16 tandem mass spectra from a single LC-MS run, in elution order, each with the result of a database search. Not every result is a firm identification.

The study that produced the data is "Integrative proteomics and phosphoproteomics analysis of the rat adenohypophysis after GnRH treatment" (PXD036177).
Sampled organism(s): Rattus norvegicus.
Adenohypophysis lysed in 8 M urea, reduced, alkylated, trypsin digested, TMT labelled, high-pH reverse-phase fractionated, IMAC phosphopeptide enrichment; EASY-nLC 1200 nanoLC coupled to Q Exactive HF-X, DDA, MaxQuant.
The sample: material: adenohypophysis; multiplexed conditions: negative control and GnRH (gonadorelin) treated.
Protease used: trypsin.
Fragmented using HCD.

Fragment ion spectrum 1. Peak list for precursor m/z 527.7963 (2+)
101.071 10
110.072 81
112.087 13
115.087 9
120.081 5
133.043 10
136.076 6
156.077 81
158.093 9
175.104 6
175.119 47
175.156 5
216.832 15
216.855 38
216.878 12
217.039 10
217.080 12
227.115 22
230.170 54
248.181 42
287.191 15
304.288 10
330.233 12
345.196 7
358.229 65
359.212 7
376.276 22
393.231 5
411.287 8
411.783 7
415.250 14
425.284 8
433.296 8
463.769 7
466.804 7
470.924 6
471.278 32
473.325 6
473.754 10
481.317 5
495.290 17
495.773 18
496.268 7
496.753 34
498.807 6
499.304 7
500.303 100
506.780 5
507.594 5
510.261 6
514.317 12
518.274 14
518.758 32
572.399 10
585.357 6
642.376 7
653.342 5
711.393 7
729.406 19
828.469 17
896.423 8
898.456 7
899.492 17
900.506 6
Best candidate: [TMT6plex]-GGAVAGSVAH 99%
Peak identities: 110.072 [imm H], 156.077 [y(1)], 227.115 [y(2)], 230.170 [cleaved tag], 287.191 [b(1)], 415.250 [b(3)], 514.317 [b(4)], 585.357 [b(5)], 642.376 [b(6)], 711.393 [y(8)], 729.406 [b(7)], 828.469 [b(8)]

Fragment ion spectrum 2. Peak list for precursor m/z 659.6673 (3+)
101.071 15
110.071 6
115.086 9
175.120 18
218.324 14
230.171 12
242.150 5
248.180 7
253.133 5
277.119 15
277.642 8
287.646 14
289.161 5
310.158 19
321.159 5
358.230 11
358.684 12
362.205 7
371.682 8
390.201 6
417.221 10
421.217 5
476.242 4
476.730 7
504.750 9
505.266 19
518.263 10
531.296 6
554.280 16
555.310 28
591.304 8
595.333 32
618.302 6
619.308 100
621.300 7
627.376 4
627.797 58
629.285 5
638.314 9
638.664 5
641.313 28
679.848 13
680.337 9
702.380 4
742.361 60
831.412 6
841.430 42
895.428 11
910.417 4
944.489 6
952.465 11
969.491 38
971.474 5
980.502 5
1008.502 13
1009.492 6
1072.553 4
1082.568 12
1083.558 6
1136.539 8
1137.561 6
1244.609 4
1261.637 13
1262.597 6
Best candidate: [TMT6plex]-QM[Oxidation]NP[Oxidation]YIQVTSHQNR 40%
Peak identities: 101.071 [imm Q], 110.071 [imm H], 175.120 [y(1)], 230.171 [cleaved tag], 242.150 [internal IQ], 277.119 [internal P[Oxidation]Y], 277.642 [y(4)²⁺], 289.161 [y(2)], 321.159 [y(5)²⁺], 358.230 [b(1)], 371.682 [y(6)²⁺], 390.201 [internal P[Oxidation]YI], 417.221 [y(3)], 421.217 [y(7)²⁺], 476.242 [y(8)-H2O²⁺], 476.730 [y(8)-NH3²⁺], 505.266 [b(2)], 518.263 [internal P[Oxidation]YIQ], 554.280 [y(4)], 555.310 [b(3)-CH4SO], 591.304 [a(3)], 619.308 [b(3)], 641.313 [y(5)], 679.848 [y(11)²⁺], 742.361 [y(6)], 841.430 [y(7)], 895.428 [b(5)], 952.465 [y(8)-NH3], 969.491 [y(8)], 1008.502 [b(6)], 1082.568 [y(9)]

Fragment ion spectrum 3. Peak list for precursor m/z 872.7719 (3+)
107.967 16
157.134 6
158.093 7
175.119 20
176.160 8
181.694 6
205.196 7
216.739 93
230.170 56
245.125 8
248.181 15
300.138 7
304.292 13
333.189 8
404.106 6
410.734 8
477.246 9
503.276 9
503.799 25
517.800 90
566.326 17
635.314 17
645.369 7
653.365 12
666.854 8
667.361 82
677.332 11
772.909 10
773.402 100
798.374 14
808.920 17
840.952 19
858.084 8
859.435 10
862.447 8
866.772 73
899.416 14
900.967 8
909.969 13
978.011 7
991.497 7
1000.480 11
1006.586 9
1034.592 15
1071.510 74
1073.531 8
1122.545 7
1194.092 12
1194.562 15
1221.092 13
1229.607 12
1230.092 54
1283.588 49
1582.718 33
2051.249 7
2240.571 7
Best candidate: [TMT6plex]-GSESSK[TMT6plex]PW[Oxidation]PDATTYGTGSASR 75%
Peak identities: 158.093 [y(1)-NH3], 175.119 [y(1)], 230.170 [cleaved tag], 245.125 [y(2)-NH3], 333.189 [y(3)], 477.246 [y(5)], 517.800 [b(6)²⁺], 566.326 [b(7)²⁺], 635.314 [y(7)], 667.361 [b(8)²⁺], 677.332 [b(5)], 773.402 [b(10)²⁺], 798.374 [y(8)], 808.920 [b(11)²⁺], 859.435 [b(12)²⁺], 866.772 [parent-H2O³⁺], 899.416 [y(9)], 900.967 [b(13)-H2O²⁺], 909.969 [b(13)²⁺], 991.497 [b(14)²⁺], 1000.480 [y(10)], 1034.592 [b(6)], 1071.510 [y(11)], 1283.588 [y(13)], 1582.718 [y(15)]

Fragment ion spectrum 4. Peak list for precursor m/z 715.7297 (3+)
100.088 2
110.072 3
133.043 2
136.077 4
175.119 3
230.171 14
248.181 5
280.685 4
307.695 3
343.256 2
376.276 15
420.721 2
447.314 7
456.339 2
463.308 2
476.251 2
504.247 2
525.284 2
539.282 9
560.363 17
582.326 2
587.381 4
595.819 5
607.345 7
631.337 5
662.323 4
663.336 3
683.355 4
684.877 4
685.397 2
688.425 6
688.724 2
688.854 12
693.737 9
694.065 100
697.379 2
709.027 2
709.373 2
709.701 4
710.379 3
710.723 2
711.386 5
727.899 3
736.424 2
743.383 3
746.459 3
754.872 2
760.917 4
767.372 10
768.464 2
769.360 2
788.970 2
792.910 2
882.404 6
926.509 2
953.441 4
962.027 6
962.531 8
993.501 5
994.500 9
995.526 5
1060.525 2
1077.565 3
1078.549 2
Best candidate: [TMT6plex]-C[Carbamidomethyl]NPMRP[Oxidation]GAGVISVPSK[TMT6plex] picked at isotope +1 25%; [TMT6plex]-C[Carbamidomethyl]NPM[Oxidation]RPGAGVISVPSK[TMT6plex] picked at isotope +1 25%
These differ only in where the modification sits.
Peak identities under the best match: 133.043 [imm C(cam)], 230.171 [cleaved tag], 280.685 [y(3)²⁺], 376.276 [y(1)], 463.308 [y(2)], 476.251 [a(2)], 504.247 [b(2)], 560.363 [y(3)], 743.383 [b(12)²⁺], 746.459 [y(5)], 792.910 [b(13)²⁺]

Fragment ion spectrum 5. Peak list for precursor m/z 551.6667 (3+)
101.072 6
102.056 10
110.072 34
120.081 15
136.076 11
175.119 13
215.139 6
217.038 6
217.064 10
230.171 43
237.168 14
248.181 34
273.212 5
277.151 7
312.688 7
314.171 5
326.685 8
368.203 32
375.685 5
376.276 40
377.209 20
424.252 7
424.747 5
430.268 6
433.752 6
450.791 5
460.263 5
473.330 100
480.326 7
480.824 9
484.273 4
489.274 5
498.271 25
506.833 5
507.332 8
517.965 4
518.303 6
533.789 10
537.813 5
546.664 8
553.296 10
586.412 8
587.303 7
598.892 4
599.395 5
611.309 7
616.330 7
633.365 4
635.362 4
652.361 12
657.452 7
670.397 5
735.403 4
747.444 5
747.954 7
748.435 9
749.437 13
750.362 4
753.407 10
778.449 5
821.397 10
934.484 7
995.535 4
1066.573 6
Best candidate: [TMT6plex]-GHEVTLEALPK[TMT6plex] picked at isotope +1 99%
Peak identities: 102.056 [imm E], 110.072 [imm H], 215.139 [internal TL], 230.171 [cleaved tag], 237.168 [y(2)²⁺], 277.151 [b(3)²⁺], 314.171 [internal LEA], 326.685 [b(4)²⁺], 368.203 [b(5)-H2O²⁺], 376.276 [y(1)], 377.209 [b(5)²⁺], 424.252 [b(2)], 424.747 [b(6)-H2O²⁺], 433.752 [b(6)²⁺], 473.330 [y(2)], 498.271 [b(7)²⁺], 533.789 [b(8)²⁺], 553.296 [b(3)], 586.412 [y(3)], 652.361 [b(4)], 657.452 [y(4)], 735.403 [b(5)-H2O], 753.407 [b(5)], 995.535 [b(7)], 1066.573 [b(8)]

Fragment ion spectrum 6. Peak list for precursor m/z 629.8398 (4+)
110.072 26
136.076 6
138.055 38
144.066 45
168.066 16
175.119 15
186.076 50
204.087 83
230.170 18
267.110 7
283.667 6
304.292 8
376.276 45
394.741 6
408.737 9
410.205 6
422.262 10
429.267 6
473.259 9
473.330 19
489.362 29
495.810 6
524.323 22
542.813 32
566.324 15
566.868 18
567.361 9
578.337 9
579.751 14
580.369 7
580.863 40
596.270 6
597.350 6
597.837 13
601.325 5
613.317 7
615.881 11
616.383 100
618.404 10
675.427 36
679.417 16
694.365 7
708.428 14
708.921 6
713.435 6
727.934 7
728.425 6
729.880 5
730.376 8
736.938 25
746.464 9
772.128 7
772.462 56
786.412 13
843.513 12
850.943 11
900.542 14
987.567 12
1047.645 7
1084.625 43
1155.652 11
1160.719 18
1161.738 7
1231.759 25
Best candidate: [TMT6plex]-AQHLHQ[Deamidated]LAADTYK[TMT6plex]EFER 90%
Peak identities: 110.072 [imm H], 136.076 [imm Y], 175.119 [y(1)], 230.170 [cleaved tag], 283.667 [b(3)²⁺], 408.737 [b(5)²⁺], 429.267 [b(2)], 473.259 [b(6)²⁺], 566.324 [b(3)], 601.325 [y(7)²⁺], 613.317 [y(13)³⁺], 679.417 [b(4)], 694.365 [y(9)²⁺], 729.880 [y(10)²⁺], 730.376 [y(10)²⁺+i], 786.412 [y(11)²⁺], 850.943 [y(12)²⁺]

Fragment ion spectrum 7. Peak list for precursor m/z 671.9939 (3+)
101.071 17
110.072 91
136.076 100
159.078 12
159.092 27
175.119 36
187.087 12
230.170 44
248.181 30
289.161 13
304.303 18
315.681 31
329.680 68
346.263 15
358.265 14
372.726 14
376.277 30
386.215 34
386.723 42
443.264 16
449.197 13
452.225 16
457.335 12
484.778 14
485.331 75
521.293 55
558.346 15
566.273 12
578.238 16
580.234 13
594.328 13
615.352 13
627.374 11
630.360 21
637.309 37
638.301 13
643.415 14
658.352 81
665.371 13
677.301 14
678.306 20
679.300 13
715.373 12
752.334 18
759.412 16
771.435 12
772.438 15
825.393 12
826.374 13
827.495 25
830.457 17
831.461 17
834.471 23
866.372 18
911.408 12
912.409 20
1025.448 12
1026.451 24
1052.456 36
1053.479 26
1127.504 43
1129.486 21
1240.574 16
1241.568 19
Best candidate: [TMT6plex]-GVVWYQGENN[Deamidated]ANYNR 98%
Peak identities: 101.071 [imm Q], 136.076 [imm Y], 159.092 [imm W], 175.119 [y(1)], 230.170 [cleaved tag], 289.161 [y(2)], 358.265 [a(2)], 452.225 [y(3)], 457.335 [a(3)], 485.331 [b(3)], 566.273 [y(4)], 637.309 [y(5)], 752.334 [y(6)], 834.471 [b(5)], 866.372 [y(7)], 1052.456 [y(9)]

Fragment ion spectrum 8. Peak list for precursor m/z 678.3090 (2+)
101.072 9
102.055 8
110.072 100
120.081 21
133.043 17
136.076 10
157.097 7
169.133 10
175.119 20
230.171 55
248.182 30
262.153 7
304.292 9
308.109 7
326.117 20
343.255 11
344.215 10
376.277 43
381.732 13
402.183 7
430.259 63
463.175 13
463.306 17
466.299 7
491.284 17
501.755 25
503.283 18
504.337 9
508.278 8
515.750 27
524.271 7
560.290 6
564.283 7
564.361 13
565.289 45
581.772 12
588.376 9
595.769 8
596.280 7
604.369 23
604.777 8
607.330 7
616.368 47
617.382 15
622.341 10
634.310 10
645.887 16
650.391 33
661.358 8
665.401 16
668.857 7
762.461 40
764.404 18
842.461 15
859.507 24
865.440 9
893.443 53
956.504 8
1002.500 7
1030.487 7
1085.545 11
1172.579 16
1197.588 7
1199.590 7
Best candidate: [TMT6plex]-NFIC[Carbamidomethyl]EHC[Carbamidomethyl]F 99%
Peak identities: 102.055 [imm E], 110.072 [imm H], 120.081 [imm F], 133.043 [imm C(cam)], 230.171 [cleaved tag], 308.109 [y(2)-H2O], 326.117 [y(2)], 344.215 [b(1)], 463.175 [y(3)], 491.284 [b(2)], 515.750 [b(6)²⁺], 595.769 [b(7)²⁺], 604.369 [b(3)], 764.404 [b(4)], 893.443 [b(5)], 1002.500 [a(6)], 1030.487 [b(6)]

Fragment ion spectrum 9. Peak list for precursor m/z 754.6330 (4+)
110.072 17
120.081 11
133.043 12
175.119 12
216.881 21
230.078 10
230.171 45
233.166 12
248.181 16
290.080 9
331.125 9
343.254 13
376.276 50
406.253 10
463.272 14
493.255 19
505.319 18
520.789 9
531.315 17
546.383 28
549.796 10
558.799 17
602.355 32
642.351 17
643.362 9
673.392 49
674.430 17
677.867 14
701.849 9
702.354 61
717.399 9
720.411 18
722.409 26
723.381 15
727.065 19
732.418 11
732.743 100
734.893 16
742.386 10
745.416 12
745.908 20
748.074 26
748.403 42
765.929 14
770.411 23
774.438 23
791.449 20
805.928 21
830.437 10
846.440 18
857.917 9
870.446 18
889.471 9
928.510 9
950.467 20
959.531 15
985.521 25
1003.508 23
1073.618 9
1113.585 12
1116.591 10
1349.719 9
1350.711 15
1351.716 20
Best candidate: [TMT6plex]-MVAAATN[Deamidated]NLC[Carbamidomethyl]EAANAAVQGHASQEK[TMT6plex] 95%; [TMT6plex]-MVAAATNN[Deamidated]LC[Carbamidomethyl]EAANAAVQGHASQEK[TMT6plex] 5%
These differ only in where the modification sits.
Peak identities under the best match: 110.072 [imm H], 133.043 [imm C(cam)], 230.171 [cleaved tag], 331.125 [internal TN[Deamidated]N], 376.276 [y(1)], 505.319 [y(2)], 531.315 [b(3)], 602.355 [b(4)], 642.351 [y(10)²⁺], 673.392 [b(5)], 677.867 [y(11)²⁺], 720.411 [y(4)], 734.893 [y(12)²⁺], 770.411 [y(13)²⁺], 774.438 [b(6)], 791.449 [y(5)], 805.928 [y(14)²⁺], 870.446 [y(15)²⁺], 889.471 [b(7)], 928.510 [y(6)], 950.467 [y(16)²⁺], 985.521 [y(7)], 1003.508 [b(8)], 1113.585 [y(8)], 1116.591 [b(9)]

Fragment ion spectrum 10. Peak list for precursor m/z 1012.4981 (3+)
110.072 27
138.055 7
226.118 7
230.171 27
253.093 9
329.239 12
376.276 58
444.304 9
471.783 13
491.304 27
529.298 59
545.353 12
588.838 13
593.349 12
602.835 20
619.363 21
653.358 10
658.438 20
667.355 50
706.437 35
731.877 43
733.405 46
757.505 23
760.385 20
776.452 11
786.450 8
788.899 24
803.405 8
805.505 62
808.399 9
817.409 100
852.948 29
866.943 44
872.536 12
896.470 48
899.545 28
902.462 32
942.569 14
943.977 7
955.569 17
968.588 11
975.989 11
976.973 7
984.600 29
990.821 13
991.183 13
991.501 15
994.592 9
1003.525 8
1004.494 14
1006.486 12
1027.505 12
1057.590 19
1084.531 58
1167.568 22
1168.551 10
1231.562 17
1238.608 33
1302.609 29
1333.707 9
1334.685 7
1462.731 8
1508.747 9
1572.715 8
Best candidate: [TMT6plex]-VTYLVHDFEEGGGVAM[Oxidation]GMYNQDK[TMT6plex] picked at isotope +1 99%
Peak identities: 110.072 [imm H], 230.171 [cleaved tag], 253.093 [internal HD], 329.239 [b(1)], 376.276 [y(1)], 471.783 [b(6)²⁺], 491.304 [y(2)], 529.298 [b(7)²⁺], 593.349 [b(3)], 602.835 [b(8)²⁺], 619.363 [y(3)], 667.355 [b(9)²⁺], 706.437 [b(4)], 731.877 [b(10)²⁺], 733.405 [y(4)], 760.385 [b(11)²⁺], 788.899 [b(12)²⁺], 805.505 [b(5)], 808.399 [b(13)-H2O²⁺], 817.409 [b(13)²⁺], 866.943 [b(14)²⁺], 896.470 [y(5)], 902.462 [b(15)²⁺], 942.569 [b(6)], 975.989 [b(16)²⁺], 1004.494 [b(17)²⁺], 1006.486 [parent-NH3³⁺], 1027.505 [y(6)], 1057.590 [b(7)], 1084.531 [y(7)], 1167.568 [y(8)-CH4SO], 1231.562 [y(8)], 1238.608 [y(9)-CH4SO], 1302.609 [y(9)], 1333.707 [b(9)], 1462.731 [b(10)], 1508.747 [y(13)-CH4SO]

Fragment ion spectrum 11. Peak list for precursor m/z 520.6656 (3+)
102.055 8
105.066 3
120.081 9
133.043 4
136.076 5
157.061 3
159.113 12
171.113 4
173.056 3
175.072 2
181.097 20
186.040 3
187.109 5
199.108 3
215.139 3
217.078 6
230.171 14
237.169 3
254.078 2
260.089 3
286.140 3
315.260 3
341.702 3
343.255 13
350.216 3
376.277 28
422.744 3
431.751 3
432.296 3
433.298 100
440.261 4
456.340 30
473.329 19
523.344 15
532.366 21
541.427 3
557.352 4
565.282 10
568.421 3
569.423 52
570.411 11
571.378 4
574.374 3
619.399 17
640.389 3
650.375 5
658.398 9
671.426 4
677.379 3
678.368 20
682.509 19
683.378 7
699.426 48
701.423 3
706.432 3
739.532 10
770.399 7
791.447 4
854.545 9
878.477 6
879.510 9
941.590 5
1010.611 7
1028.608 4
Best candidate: [TMT6plex]-ILIIGN[Deamidated]SSVGK[TMT6plex] 35%; [TMT6plex]-LLIIGN[Deamidated]SSVGK[TMT6plex] 30%; [TMT6plex]-LLLIGN[Deamidated]SSVGK[TMT6plex] 30%
I/L variants: identical fragment masses.
Peak identities under the best match: 157.061 [internal SS-H2O], 159.113 [internal SV-CO], 171.113 [internal IG], 173.056 [internal GN[Deamidated]], 175.072 [internal SS], 187.109 [internal SV], 230.171 [cleaved tag], 260.089 [internal GN[Deamidated]S], 286.140 [internal IGN[Deamidated]], 315.260 [a(1)], 343.255 [b(1)], 376.277 [y(1)], 433.298 [y(2)], 456.340 [b(2)], 532.366 [y(3)], 541.427 [a(3)], 569.423 [b(3)], 619.399 [y(4)], 682.509 [b(4)], 706.432 [y(5)], 739.532 [b(5)], 878.477 [y(7)], 941.590 [b(7)], 1010.611 [b(8)-H2O]

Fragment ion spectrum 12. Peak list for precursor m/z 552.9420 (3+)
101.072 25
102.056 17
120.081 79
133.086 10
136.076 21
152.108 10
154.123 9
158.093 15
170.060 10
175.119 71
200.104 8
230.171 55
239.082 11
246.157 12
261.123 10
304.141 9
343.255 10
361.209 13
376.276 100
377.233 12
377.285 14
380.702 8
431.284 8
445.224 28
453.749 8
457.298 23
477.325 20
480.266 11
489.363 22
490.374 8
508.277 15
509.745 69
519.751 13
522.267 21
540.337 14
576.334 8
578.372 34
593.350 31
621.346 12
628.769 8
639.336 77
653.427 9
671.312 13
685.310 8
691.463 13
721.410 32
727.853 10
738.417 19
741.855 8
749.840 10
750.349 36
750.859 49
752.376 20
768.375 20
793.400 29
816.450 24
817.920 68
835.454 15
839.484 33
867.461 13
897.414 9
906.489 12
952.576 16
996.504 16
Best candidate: [TMT6plex]-FFDEESYSLLR plus a sodium ion in place of a proton (+21.982 Da), site not determined 90%
Peak identities: 102.056 [imm E], 120.081 [imm F], 136.076 [imm Y], 158.093 [y(1)-NH3], 175.119 [y(1)], 230.171 [cleaved tag], 445.224 [y(7)²⁺], 509.745 [y(8)²⁺], 639.336 [b(3)], 738.417 [y(6)], 768.375 [b(4)]

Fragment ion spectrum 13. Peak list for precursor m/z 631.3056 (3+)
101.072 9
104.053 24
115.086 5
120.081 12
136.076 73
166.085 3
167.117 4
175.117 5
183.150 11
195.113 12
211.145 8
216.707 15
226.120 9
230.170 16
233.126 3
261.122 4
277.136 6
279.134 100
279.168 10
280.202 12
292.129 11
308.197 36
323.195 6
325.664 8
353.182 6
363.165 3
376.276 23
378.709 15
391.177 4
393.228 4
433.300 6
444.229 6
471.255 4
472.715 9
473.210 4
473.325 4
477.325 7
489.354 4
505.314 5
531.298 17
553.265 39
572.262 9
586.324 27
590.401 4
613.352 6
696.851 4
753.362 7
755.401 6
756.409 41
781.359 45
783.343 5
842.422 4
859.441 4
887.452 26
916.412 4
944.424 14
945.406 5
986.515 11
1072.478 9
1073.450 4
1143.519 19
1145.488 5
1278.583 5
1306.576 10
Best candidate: [TMT6plex]-YC[Carbamidomethyl]PMYQAYPPLPY 99%
Peak identities: 101.072 [imm Q], 104.053 [imm M], 136.076 [imm Y], 167.117 [internal PP-CO], 183.150 [internal PL-CO], 195.113 [internal PP], 211.145 [internal PL], 230.170 [cleaved tag], 261.122 [y(2)-H2O], 279.134 [y(2)], 292.129 [internal YQ], 308.197 [internal PPL], 363.165 [internal YQA], 553.265 [b(2)], 586.324 [y(5)], 753.362 [a(4)], 781.359 [b(4)], 944.424 [b(5)], 1072.478 [b(6)], 1143.519 [b(7)], 1278.583 [a(8)], 1306.576 [b(8)]

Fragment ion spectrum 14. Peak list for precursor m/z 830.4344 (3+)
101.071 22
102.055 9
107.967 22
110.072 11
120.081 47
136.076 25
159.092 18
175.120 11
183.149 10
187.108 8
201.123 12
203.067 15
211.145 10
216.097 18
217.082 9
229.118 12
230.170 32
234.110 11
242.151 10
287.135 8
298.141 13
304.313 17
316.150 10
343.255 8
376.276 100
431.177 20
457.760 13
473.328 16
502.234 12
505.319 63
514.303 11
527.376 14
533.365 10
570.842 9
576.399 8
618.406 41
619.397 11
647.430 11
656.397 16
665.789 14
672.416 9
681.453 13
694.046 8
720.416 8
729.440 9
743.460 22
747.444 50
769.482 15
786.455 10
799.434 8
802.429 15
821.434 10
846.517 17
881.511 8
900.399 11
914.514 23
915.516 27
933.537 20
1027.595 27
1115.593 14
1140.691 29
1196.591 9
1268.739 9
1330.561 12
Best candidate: DSLDPSFTHAMQLLSVEIEK[TMT6plex] 99%
Peak identities: 101.071 [imm Q], 102.055 [imm E], 110.072 [imm H], 120.081 [imm F], 203.067 [b(2)], 230.170 [cleaved tag], 298.141 [b(3)-H2O], 316.150 [b(3)], 376.276 [y(1)], 431.177 [b(4)], 505.319 [y(2)], 618.406 [y(3)], 665.789 [b(12)²⁺], 729.440 [y(4)-H2O], 747.444 [y(4)], 846.517 [y(5)], 933.537 [y(6)], 1330.561 [b(12)]

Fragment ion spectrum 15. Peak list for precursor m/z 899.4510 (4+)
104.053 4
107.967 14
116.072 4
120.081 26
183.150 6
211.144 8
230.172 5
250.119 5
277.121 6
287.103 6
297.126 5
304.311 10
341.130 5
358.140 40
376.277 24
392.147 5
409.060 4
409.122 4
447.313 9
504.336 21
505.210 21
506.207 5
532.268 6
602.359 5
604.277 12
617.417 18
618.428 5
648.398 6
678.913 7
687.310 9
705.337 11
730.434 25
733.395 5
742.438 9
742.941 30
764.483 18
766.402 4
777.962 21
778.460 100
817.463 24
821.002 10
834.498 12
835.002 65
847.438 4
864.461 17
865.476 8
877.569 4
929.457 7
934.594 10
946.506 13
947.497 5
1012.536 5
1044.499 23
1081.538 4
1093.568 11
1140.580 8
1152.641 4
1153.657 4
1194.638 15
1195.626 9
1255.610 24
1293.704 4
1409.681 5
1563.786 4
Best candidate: [TMT6plex]-LFSASEFEDPIVGEDTEC[Carbamidomethyl]ANSMGLFLQK[TMT6plex] picked at isotope +2 90%
Peak identities: 104.053 [imm M], 120.081 [imm F], 230.172 [cleaved tag], 376.277 [y(1)], 392.147 [internal FED], 504.336 [y(2)], 617.417 [y(3)], 648.398 [b(4)], 764.483 [y(4)], 864.461 [b(6)], 877.569 [y(5)], 934.594 [y(6)], 1140.580 [b(8)], 1255.610 [b(9)]

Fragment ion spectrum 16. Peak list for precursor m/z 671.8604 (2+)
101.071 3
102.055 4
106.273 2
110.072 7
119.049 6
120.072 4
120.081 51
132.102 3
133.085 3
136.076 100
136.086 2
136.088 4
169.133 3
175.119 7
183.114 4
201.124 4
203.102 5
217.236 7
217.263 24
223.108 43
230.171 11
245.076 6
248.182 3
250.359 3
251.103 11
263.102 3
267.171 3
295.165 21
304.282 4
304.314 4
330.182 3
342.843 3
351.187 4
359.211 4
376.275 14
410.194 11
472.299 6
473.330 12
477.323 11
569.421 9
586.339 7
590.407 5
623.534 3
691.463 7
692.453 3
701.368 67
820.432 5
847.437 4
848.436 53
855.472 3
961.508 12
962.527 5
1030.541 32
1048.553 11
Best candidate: [TMT6plex]-ELNDFISYL 99%
Peak identities: 102.055 [imm E], 120.081 [imm F], 132.102 [y(1)], 136.076 [imm Y], 183.114 [internal IS-H2O], 201.124 [internal IS], 223.108 [internal SY-CO], 230.171 [cleaved tag], 251.103 [internal SY], 263.102 [internal DF], 295.165 [y(2)], 359.211 [b(1)], 472.299 [b(2)], 586.339 [b(3)], 701.368 [b(4)], 848.436 [b(5)], 1030.541 [b(7)-H2O], 1048.553 [b(7)]